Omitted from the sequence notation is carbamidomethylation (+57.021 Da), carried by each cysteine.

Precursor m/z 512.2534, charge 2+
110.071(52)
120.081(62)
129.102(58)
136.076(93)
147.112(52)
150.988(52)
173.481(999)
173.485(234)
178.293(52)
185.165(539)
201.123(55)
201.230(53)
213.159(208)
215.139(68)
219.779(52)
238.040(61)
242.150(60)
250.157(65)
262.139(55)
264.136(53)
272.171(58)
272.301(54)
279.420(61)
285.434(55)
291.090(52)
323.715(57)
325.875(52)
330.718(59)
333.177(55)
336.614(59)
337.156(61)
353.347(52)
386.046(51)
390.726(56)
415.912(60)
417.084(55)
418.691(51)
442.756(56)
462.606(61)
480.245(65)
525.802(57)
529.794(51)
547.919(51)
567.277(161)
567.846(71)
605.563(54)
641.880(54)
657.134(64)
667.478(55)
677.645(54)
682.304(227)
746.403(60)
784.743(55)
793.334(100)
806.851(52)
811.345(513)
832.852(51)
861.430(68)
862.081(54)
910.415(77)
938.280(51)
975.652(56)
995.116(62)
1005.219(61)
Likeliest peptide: LVEN[Deamidated]SFADK
Match confidence: very strong
Mods: deamidation on N4 | Calculated mass: 1022.4920 Da | Matched intensity: 35% | Cleavages seen: 8 of 8 | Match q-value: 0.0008 | Organism: Chlamydomonas reinhardtii | Measured neutral mass: 1022.492 Da
Peak labels: a2 (185.165); y7 (811.345); y6 (682.304); b2 (213.159); y5 (567.277); y7-H2O (793.334); y8 (910.415); y4 (480.245); immonium F (120.081); y1-H2O (129.102); y3 (333.177); y2 (262.139); y1 (147.112)

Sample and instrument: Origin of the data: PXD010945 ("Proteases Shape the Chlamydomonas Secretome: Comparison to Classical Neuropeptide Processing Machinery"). Derived from Chlamydomonas reinhardtii. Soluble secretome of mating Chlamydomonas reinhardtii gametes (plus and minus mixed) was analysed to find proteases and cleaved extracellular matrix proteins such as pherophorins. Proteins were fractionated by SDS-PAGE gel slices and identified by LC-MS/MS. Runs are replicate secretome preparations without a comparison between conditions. Sample details: material: soluble secretome of mating gametes; extract: SDS-PAGE gel slice, tryptic digest. Proteolysis was carried out with trypsin. The peptide ions were fragmented by HCD; the mass spectrometer was Orbitrap Fusion.